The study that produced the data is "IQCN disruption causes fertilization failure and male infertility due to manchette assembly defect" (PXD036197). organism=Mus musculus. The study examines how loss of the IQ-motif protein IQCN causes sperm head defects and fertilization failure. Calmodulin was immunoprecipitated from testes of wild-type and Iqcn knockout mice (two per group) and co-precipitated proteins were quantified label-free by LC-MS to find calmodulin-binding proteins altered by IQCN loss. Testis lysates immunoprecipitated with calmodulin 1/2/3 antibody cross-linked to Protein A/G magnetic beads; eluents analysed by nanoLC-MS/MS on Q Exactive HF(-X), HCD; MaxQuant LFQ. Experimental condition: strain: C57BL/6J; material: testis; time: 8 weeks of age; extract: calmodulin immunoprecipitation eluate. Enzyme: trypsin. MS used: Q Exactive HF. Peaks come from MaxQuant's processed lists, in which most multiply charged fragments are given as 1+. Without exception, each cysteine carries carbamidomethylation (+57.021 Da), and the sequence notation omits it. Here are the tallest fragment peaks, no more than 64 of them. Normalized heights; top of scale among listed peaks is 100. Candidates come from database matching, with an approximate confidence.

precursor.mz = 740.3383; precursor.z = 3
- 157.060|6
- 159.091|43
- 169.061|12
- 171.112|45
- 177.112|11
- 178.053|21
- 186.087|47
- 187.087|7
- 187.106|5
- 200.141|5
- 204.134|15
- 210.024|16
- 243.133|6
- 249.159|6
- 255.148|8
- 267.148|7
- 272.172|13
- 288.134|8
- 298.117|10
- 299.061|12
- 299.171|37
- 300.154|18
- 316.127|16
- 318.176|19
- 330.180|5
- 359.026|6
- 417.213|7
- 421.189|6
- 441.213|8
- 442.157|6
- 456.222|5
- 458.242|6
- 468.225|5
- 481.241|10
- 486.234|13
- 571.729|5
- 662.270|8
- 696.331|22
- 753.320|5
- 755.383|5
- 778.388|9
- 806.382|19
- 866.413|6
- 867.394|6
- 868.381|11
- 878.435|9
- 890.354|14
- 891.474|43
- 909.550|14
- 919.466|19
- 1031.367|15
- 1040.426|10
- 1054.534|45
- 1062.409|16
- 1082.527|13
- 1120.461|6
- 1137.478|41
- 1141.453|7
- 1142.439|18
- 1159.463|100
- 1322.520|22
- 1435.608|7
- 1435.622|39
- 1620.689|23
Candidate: GLEWIGQIYPGDGDTNYNGK and a sodium ion in place of a proton (+21.982 Da), position not fixed by the fragments
How sure: highly likely, 90%
Measured neutral mass: 2217.993 Da
Annotation: imm(W) (159.091); b2 (171.112); GQ internal (186.087); y2-NH3 (187.106); y2 (204.134); LE internal (243.133); EW-CO internal (288.134); EW-H2O internal (298.117); IGQ internal (299.171); b3 (300.154); EW internal (316.127); y3 (318.176); a4 (458.242); b4-H2O (468.225); y4 (481.241); b4 (486.234); y6 (696.331); y16(2+) (867.394); y8 (890.354); y10 (1062.409); y11-H2O (1141.453); y11-NH3 (1142.439); y11 (1159.463); y12 (1322.520); y13 (1435.608); y15 (1620.689)